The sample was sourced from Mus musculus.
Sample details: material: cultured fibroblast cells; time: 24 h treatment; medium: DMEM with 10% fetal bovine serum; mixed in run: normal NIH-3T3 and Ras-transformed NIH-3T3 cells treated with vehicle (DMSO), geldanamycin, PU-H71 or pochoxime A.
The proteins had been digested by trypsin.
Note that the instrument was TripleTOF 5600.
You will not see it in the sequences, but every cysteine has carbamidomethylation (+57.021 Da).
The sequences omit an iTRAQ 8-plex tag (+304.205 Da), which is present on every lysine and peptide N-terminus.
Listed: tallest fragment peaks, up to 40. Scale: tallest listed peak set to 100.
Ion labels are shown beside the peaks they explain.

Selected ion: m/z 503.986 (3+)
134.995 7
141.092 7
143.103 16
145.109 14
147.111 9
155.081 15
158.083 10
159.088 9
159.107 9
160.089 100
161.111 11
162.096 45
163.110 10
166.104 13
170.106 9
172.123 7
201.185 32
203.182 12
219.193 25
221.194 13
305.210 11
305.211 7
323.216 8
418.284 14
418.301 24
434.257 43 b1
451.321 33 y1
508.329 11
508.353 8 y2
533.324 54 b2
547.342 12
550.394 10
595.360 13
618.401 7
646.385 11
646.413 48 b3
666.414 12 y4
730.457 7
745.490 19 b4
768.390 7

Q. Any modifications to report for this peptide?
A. No modifications to list.

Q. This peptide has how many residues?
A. 9 residues.

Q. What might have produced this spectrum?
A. EVIVVASGK
Reliability: 99%